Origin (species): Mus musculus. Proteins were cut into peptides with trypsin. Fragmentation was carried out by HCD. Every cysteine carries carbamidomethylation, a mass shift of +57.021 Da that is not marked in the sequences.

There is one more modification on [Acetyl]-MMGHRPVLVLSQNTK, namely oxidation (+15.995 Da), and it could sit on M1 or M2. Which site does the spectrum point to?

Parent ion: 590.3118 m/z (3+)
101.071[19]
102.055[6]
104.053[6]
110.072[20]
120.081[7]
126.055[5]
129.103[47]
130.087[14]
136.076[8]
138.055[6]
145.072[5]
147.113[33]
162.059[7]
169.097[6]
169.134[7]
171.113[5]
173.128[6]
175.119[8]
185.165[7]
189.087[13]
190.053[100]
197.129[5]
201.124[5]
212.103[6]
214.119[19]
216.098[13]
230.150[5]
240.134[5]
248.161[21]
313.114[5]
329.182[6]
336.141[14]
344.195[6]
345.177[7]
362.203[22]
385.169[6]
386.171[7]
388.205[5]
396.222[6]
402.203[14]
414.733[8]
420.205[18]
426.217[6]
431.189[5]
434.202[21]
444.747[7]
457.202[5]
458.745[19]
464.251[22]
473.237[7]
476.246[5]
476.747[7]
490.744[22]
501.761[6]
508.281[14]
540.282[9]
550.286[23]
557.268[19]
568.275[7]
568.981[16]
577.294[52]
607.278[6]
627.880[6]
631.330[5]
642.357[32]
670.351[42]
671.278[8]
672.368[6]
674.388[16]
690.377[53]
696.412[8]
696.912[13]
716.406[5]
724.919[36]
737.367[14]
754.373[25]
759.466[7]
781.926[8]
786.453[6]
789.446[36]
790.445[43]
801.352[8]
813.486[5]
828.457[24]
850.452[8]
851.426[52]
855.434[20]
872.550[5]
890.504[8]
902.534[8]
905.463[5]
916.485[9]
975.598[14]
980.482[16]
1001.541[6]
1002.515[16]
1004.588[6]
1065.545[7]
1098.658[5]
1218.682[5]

For b1 at 190.053 and y14++ at 790.445, M1 gives a match and placement on M2 gives none. The position is M1, as in [Acetyl]-M[Oxidation]MGHRPVLVLSQNTK.

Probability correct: 99%
Marked peaks: 101.071 immonium Q, 104.053 immonium M, 110.072 immonium H, 129.103 y1-H2O, 130.087 y1-NH3, 147.113 y1, 162.059 a1, 169.134 internal-PV-CO, 173.128 internal-LS-CO, 190.053 b1, 197.129 internal-PV, 201.124 internal-LS, 216.098 internal-SQ, 230.150 y2-H2O, 248.161 y2, 329.182 internal-LSQ, 336.141 b5++, 344.195 y3-H2O, 345.177 y3-NH3, 362.203 y3, 431.189 internal-SQNT, 434.202 b7++, 473.237 y4-NH3, 490.744 b8++, 540.282 b9++, 568.981 precursor-CH4SO+++, 577.294 y5, 607.278 b5-CH4SO, 627.880 y11++, 631.330 b11-H2O++, 671.278 b5, 672.368 y6-H2O, 690.377 y6, 696.412 y12++, 696.912 y12++ iso1, 716.406 y13-NH3++, 724.919 y13++, 781.926 y14-NH3++, 789.446 y7, 790.445 y14++, 902.534 y8, 916.485 b8-CH4SO, 980.482 b8, 1098.658 y10